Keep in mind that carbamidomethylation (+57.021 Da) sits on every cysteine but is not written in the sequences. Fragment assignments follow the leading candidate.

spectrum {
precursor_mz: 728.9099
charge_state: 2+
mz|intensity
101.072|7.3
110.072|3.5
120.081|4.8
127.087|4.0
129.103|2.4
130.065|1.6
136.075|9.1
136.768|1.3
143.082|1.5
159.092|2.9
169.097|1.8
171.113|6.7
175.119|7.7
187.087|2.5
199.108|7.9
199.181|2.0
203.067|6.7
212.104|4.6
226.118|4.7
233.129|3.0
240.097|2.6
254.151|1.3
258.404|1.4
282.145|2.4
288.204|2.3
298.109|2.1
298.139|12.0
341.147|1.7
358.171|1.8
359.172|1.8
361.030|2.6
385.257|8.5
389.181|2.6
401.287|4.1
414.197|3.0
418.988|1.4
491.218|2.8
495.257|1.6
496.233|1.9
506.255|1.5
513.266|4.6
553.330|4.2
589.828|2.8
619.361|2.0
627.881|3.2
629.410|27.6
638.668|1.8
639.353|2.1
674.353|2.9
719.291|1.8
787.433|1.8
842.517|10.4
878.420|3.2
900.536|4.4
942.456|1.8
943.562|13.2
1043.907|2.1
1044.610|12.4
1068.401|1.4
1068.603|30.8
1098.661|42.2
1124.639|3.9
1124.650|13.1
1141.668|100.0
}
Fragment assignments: y10 = 1141.668, y5 = 629.410, y8 = 943.562, y9 = 1044.610, b3-H2O = 298.139, y7 = 842.517, internal PT = 199.108, y1 = 175.119, internal PT-CO = 171.113, b2 = 203.067, internal PTTNV = 513.266, y3 = 401.287, y10-NH3 = 1124.639, y11++ = 627.881, internal PTTN = 414.197, y2 = 288.204, y11-NH3++ = 619.361, b5-H2O = 496.233
Top candidate: DSLPTTNVGK[+43.0058]ILR
Match confidence: 90%
Modifications: carbamylation on K10
Molecular formula: C62H109N19O21
Precursor mass error: +0.5 ppm
Cleavages seen: 9 of 12
Order taken from the database: D1-S2, N7-V8, G9-K10

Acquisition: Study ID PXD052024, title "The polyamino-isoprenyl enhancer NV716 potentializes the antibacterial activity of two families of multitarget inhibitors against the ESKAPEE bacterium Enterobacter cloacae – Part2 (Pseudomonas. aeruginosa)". Sample species: Pseudomonas aeruginosa BWHPSA046. Target proteins of the cyclophostin/cyclipostin analog inhibitor probe CyC32yne were captured from a total lysate of Pseudomonas aeruginosa PAO1 by click-chemistry activity-based protein profiling. Probe-treated lysate was compared with a DMSO control lysate by label-free proteomics. Lysate (1 mg/mL) incubated with CyC32yne 200 µM or DMSO overnight; click reaction with desthiobiotin-PEG3-azide; acetone precipitation; streptavidin enrichment; in-gel trypsin digestion; nanoLC-MS/MS on Q Exactive Plus (HCD). The sample: strain: PAO1; material: total cell lysate; extract: streptavidin enrichment of desthiobiotin-clicked proteins. The enzyme used for digestion was trypsin. The measurements were made on Q Exactive Plus. Fragments with a clear isotope pattern were recalculated as singly charged ions.